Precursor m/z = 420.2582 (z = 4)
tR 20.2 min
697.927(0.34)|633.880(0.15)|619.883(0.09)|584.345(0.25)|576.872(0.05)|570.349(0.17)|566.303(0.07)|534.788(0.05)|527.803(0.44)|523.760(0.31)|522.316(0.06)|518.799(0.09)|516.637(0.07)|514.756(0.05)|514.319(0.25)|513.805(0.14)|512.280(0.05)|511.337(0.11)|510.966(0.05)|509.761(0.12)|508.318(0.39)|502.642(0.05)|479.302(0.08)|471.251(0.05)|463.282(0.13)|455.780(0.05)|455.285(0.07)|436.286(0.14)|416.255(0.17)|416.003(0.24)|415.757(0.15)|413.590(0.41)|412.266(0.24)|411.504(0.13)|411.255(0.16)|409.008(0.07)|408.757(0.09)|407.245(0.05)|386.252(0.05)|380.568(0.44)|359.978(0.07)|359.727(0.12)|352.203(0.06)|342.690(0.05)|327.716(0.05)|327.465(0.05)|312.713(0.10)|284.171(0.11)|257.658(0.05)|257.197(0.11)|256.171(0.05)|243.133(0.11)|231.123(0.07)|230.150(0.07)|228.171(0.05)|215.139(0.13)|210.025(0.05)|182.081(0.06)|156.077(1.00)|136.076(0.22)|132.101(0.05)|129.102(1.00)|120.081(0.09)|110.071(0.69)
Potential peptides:
  LEERRIKEIVKKH | 0.99
Modified residues: none | Formula: C74H132N24O20 | Calculated mass: 1677.0050 Da | Intensity explained: 54% | Cleavages seen: 10 of 12 | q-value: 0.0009 | Specificity: one end was not made by the enzyme | Order not shown by the fragments: I6-K7
Assigned peaks:
697.927(0.34) = b11++|633.880(0.15) = b10++|619.883(0.09) = ?|584.345(0.25) = b9++|576.872(0.05) = ?|570.349(0.17) = ?|566.303(0.07) = ?|534.788(0.05) = ?|527.803(0.44) = b8++|523.760(0.31) = ?|522.316(0.06) = y12+++|518.799(0.09) = b8-H2O++|516.637(0.07) = ?|514.756(0.05) = ?|514.319(0.25) = ?|513.805(0.14) = ?|512.280(0.05) = ?|511.337(0.11) = y4|510.966(0.05) = ?|509.761(0.12) = ?|508.318(0.39) = b12+++|502.642(0.05) = ?|479.302(0.08) = y11+++|471.251(0.05) = ?|463.282(0.13) = b7++|455.780(0.05) = ?|455.285(0.07) = ?|436.286(0.14) = y10+++|416.255(0.17) = precursor-NH3++++ M+1|416.003(0.24) = precursor-NH3++++|415.757(0.15) = precursor-H2O++++|413.590(0.41) = ?|412.266(0.24) = y3|411.504(0.13) = ?|411.255(0.16) = ?|409.008(0.07) = ?|408.757(0.09) = ?|407.245(0.05) = ?|386.252(0.05) = ?|380.568(0.44) = ?|359.978(0.07) = y11++++ M+1|359.727(0.12) = y11++++|352.203(0.06) = b8+++|342.690(0.05) = b5++|327.716(0.05) = y10++++ M+1|327.465(0.05) = y10++++|312.713(0.10) = y5++|284.171(0.11) = y2|257.658(0.05) = ?|257.197(0.11) = internal KK|256.171(0.05) = y4++|243.133(0.11) = b2|231.123(0.07) = ?|230.150(0.07) = ?|228.171(0.05) = internal VK|215.139(0.13) = a2|210.025(0.05) = ?|182.081(0.06) = ?|156.077(1.00) = y1|136.076(0.22) = ?|132.101(0.05) = ?|129.102(1.00) = ?|120.081(0.09) = ?|110.071(0.69) = imm. H

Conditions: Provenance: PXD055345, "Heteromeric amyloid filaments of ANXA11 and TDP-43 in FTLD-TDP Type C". Source organism: Homo sapiens. The sample: material: prefrontal cortex, sarkosyl-insoluble filament extract; clinical group: FTLD-TDP type C; extract: sarkosyl-insoluble, chymotrypsin digest; fraction: 3. Digestion protease: chymotrypsin. Acquisition details: instrument Q Exactive Plus, fragmentation HCD.